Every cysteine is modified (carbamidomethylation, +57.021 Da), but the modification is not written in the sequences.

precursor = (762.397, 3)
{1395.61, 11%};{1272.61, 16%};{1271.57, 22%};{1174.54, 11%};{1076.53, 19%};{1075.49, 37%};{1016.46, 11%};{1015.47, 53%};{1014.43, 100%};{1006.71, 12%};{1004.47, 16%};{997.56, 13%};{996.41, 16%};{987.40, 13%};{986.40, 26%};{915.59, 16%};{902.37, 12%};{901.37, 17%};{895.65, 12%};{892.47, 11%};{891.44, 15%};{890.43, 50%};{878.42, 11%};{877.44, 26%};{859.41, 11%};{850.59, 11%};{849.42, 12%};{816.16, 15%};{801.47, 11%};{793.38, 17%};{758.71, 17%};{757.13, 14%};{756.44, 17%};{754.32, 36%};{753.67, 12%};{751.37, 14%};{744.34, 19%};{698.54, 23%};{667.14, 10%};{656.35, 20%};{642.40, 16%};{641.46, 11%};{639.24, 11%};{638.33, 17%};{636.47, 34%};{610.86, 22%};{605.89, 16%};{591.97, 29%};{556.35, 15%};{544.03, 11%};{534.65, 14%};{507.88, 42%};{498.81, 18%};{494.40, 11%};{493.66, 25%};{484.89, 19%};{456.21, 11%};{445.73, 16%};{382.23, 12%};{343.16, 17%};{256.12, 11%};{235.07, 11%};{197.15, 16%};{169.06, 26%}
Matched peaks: 256.12: y2 +TK[+8.0142]; 343.16: y3 +S; 456.21: y4 +I; 656.35: y6 +AE; 793.38: y7 +H; 890.43: y8 +P; 445.73: y8 2+; 1004.47: y9 +N; 1075.49: y10 +A; 1174.54: y11 +V; 1271.57: y12 +P; 636.47: y12 2+; 667.14: b5; 877.44: b7 +PL; 1014.43: b8 +H; 556.35: b9 2+ +P; 605.89: b10 2+ +V; 641.46: b11 2+ +A; 1395.61: b12 +N; 698.54: b12 2+; 915.59: b16 2+; 610.86: b16 3+; 859.41: b7-H2O; 996.41: b8-H2O; 849.42: a7; 507.88: b8 2+ or y14 3+; 638.33: y6-H2O or y17 3+; 756.44: p-H2O 3+; 878.42: b7 isotope; 891.44: y8 isotope; 997.56: b8-H2O isotope; 1076.53: y10 isotope; 1272.61: y12 isotope
Hits:
1. EQDQR[+10.0083]PLHPVANPHAEISTK[+8.0142]: 99%
Bond coverage: 12 of 19
Observed mass: 2284.169 Da
Residues the ladder does not order: E1-R5, P6-L7, A15-E16, T19-K20

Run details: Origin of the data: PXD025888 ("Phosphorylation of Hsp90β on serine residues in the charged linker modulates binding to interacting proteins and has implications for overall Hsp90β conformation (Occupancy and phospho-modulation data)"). Taxonomy: Homo sapiens. Spectra from Orbitrap Fusion. Low-resolution MS/MS; allow 0.5 m/z on fragment masses.